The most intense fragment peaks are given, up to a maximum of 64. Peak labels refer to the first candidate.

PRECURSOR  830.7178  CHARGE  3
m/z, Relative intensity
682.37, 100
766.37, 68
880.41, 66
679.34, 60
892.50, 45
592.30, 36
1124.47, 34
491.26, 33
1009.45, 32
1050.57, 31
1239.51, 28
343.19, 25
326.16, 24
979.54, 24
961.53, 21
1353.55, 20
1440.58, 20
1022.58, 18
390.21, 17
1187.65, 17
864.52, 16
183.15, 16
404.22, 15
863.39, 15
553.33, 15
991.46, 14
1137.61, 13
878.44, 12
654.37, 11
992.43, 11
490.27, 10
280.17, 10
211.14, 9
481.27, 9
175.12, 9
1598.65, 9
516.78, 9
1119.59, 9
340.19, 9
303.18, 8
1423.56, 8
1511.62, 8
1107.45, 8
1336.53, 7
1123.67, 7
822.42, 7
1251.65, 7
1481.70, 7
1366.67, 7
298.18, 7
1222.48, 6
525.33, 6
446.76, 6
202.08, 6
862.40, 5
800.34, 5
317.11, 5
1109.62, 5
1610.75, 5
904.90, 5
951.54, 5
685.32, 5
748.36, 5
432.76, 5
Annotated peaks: {"y1 +R": 175.12, "y2 +Q": 303.18, "y3 +T": 404.22, "y4 +S": 491.26, "y5 +T": 592.30, "y6 +S": 679.34, "y7 +S": 766.37, "y8 +N": 880.41, "y9 +E": 1009.45, "y10 +D": 1124.47, "y11 +D": 1239.51, "y12 +N": 1353.55, "y13 +S": 1440.58, "y14 +A": 1511.62, "y15 +S": 1598.65, "y17(2+) +PL": 904.90, "b2 +WR": 343.19, "b4 +PI": 553.33, "b5 +E": 682.37, "b6(2+) +P": 390.21, "b7 +L": 892.50, "b7(2+)": 446.76, "b8 +S": 979.54, "b8(2+)": 490.27, "b9 +A": 1050.57, "b10 +S": 1137.61, "b11 +N": 1251.65, "b12 +D": 1366.67, "b13 +D": 1481.70, "b14 +E": 1610.75, "y7-18": 748.36, "y8-18": 862.40, "y8-17": 863.39, "y9-17": 992.43, "y10-17": 1107.45, "y11-17": 1222.48, "y12-17": 1336.53, "y13-17": 1423.56, "b2-17": 326.16, "b8-18": 961.53, "b8-18(2+)": 481.27, "b9-18(2+)": 516.78, "b10-18": 1119.59, "a4": 525.33, "a5": 654.37, "a8": 951.54, "a9": 1022.58, "PI-28 internal": 183.15, "SN internal": 202.08, "PI internal": 211.14, "PLS-18 internal": 280.17, "PLS internal": 298.18, "SND internal": 317.11, "PIE internal": 340.19}
Best candidate: WRPIEPLSASNDDENSSTSTQR, 90%; RWPIEPLSASNDDENSSTSTQR, 5%
The peaks leave doubt about the order of one residue pair.
Mods: none | Mass error: -4.1 ppm | Intensity explained: 91% | Cleavages seen: 19 of 21 | Source protein: Outer membrane protein (PBR_0606, D8DZK0) | Residues: 376-397 | Protein's organism: Segatella baroniae | Neutral mass: 2489.132 Da

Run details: In terms of species, the sample is from Segatella baroniae B14. Sample details: strain: B14; material: cells; medium: M2-B. The protease used was trypsin. These are HCD spectra acquired on Q Exactive HF.